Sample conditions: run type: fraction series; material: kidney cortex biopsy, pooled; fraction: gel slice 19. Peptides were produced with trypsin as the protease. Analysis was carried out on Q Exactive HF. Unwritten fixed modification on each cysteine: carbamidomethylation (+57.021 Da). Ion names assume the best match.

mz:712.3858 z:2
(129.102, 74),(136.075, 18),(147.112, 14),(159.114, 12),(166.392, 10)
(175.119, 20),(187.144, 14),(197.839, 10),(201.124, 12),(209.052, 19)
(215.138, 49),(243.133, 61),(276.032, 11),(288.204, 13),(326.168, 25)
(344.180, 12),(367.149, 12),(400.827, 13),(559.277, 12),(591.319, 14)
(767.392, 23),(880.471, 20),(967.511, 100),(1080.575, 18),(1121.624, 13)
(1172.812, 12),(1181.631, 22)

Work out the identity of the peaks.
175.119 is y_1 +R | 288.204 is y_2 +L | 767.392 is y_6 | 880.471 is y_7 +L | 967.511 is y_8 +S | 1080.575 is y_9 +L | 1181.631 is y_10 +T | 591.319 is y_10^2 | 243.133 is b_2 +LE | 344.180 is b_3 +T | 326.168 is b_3-H2O | 215.138 is a_2 | 201.124 is int(LS)

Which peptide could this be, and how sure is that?
LETLSLNNNHLR
Match confidence: secure, 99%
Alternative assignments: none found

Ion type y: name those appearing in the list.
y1, y2, y6, y7, y8, y9 and y10.

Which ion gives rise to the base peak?
The peak at m/z 967.511 is assigned to y_8, which represents the last 8 residues (SLNNNHLR), charge 1+.

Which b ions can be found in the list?
b2 and b3.

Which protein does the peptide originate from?
Leucine-rich repeat-containing protein 57 (LRRC57, Q8N9N7), residues 87 to 98.